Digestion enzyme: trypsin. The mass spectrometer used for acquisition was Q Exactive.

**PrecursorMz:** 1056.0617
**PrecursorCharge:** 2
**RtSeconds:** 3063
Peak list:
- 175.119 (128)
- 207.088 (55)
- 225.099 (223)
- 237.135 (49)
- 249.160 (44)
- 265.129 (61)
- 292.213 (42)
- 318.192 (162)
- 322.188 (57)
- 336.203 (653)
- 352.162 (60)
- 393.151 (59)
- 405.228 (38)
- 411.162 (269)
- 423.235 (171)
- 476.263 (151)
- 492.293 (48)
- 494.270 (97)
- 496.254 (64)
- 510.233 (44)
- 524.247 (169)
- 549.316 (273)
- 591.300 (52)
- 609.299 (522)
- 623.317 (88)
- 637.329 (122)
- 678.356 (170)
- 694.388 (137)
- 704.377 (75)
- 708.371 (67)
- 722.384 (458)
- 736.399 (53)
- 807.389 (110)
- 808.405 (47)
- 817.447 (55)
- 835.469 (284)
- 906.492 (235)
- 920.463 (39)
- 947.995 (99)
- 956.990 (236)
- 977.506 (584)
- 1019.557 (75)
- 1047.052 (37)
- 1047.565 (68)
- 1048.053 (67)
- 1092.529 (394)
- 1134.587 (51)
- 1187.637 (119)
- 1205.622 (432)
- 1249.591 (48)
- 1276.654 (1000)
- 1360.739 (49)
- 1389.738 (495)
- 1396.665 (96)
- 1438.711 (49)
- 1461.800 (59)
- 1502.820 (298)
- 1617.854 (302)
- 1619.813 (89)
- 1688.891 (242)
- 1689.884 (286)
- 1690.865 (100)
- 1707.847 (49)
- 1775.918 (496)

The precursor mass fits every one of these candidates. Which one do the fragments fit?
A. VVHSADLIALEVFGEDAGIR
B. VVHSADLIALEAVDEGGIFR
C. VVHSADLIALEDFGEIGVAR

The answer is VVHSADLIALEAVDEGGIFR, option B. Matched b and y fragment ions: 17 for A, 20 for B and 17 for C.

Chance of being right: 99%
Peak identities: 175.119 -> y1 +R | 322.188 -> y2 +F | 492.293 -> y4 +GI | 549.316 -> y5 +G | 678.356 -> y6 +E | 1092.529 -> y10 | 1205.622 -> y11 +L | 1276.654 -> y12 +A | 1389.738 -> y13 +I | 1502.820 -> y14 +L | 1617.854 -> y15 +D | 1688.891 -> y16 +A | 1775.918 -> y17 +S | 956.990 -> y18^2 +H | 336.203 -> b3 +VVH | 423.235 -> b4 +S | 494.270 -> b5 +A | 609.299 -> b6 +D | 722.384 -> b7 +L | 835.469 -> b8 +I | 947.995 -> y18-H2O^2 | 318.192 -> b3-H2O | 405.228 -> b4-H2O | 476.263 -> b5-H2O | 704.377 -> b7-H2O | 694.388 -> a7 | 1047.052 -> precursor-H2O^2 | 207.088 -> internal-HS-H2O | 225.099 -> internal-HS | 237.135 -> internal-VH | 411.162 -> internal-HSAD | 1689.884 -> y16 iso1